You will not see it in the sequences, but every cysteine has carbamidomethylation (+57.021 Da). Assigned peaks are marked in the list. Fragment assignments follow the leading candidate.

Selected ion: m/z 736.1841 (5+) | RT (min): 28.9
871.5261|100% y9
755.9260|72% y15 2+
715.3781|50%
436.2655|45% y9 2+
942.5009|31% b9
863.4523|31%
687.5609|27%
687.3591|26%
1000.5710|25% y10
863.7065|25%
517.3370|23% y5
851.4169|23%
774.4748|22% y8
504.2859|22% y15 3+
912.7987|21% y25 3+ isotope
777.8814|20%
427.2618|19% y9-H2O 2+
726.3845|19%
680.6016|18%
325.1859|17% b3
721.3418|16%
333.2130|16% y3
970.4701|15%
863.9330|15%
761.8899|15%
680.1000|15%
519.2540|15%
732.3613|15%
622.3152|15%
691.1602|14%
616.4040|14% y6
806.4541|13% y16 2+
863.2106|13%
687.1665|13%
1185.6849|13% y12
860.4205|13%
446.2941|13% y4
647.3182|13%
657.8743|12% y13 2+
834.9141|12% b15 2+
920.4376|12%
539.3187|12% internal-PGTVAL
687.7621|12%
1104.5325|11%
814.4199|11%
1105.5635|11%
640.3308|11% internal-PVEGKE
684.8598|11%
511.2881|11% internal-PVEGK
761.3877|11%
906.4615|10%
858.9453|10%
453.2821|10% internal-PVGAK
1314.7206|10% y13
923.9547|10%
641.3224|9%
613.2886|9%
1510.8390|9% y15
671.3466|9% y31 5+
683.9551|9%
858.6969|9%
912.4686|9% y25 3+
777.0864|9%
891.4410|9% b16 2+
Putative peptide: LNPVGAKFDPYEHEALFHTPVEGKEPGTVALVSK, probability 90%
PTMs: none
Molecular formula: C169H258N42O50
Precursor mass error: -2.6 ppm
Share of listed intensity explained: 50%
Bond coverage: 15 of 33
Protein match: GrpE protein homolog 1, mitochondrial (GRPEL1, Q9HAV7)
Protein positions: 163-196
Protein's organism: Homo sapiens
Neutral mass: 3675.884 Da
Order not fixed by the main ion series: L1-P3, V4-D9, P10-A15, F17-H18, P20-V21, G23-K24, G27-T28, V32-K34

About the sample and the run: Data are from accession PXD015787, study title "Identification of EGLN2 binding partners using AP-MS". Organism: Homo sapiens. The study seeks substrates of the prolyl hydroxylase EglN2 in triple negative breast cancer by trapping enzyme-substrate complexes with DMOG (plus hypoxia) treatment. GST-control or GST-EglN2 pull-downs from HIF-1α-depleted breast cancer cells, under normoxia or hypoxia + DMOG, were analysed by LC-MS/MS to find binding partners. Sample conditions: material: cell lysate GST pull-down; extract: GST affinity purification, tryptic peptides. Cleavage enzyme: trypsin. MS2 spectra: HCD, acquired on Q Exactive.